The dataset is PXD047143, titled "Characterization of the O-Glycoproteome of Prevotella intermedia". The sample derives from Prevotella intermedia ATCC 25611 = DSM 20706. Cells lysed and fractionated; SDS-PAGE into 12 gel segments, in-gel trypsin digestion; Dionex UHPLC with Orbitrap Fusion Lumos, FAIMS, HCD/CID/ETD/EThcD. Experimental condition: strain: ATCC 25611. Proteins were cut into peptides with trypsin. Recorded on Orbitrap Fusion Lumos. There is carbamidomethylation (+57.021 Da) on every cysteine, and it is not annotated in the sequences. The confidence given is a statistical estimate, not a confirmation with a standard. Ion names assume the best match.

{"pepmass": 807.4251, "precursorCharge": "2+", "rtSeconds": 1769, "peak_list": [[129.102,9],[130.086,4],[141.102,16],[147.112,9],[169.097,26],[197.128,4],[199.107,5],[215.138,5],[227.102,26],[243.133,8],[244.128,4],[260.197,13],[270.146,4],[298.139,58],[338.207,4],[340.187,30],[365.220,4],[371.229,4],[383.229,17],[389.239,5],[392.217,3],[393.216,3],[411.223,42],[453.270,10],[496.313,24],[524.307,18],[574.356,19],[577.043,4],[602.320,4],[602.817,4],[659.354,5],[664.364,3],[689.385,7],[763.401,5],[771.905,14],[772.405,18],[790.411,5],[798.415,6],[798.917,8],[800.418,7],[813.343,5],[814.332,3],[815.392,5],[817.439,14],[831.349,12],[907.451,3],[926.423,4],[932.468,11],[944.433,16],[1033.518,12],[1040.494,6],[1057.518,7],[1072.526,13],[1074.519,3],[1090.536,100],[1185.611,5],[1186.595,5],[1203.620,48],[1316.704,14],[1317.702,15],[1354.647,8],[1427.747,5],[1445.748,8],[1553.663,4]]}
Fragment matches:
129.102 y(1)-H2O
130.086 y(1)-NH3
141.102 a(2)
147.112 y(1)
169.097 b(2)
199.107 internal PE-CO
215.138 internal EL-CO
227.102 internal PE
243.133 internal EL
260.197 y(2)
270.146 a(3)
298.139 b(3)
340.187 internal PEL
371.229 y(3)-H2O
383.229 a(4)
389.239 y(3)
393.216 b(4)-H2O
411.223 b(4)
453.270 internal PELL
496.313 a(5)
524.307 b(5)
574.356 y(5)
664.364 b(7)-H2O
689.385 y(6)
771.905 y(14)(2+)
772.405 y(14)(2+) M+1
798.415 precursor-H2O(2+)
798.917 precursor-H2O(2+) M+1
800.418 y(7)-NH3
817.439 y(7)
907.451 b(9)-H2O
932.468 y(8)
1033.518 y(9)
1040.494 b(10)
1072.526 y(10)-H2O
1090.536 y(10)
1185.611 y(11)-H2O
1186.595 y(11)-NH3
1203.620 y(11)
1316.704 y(12)
1317.702 y(12) M+1
1354.647 b(13)
1427.747 y(13)-H2O
1445.748 y(13)
Suggested sequence: APELLGTDQDGKEIK (confidence 0.99)
PTMs: none
Elemental formula: C69H116N18O26
Calculated monoisotopic mass: 1612.8308 Da
Backbone bonds with an ion: 13 of 14
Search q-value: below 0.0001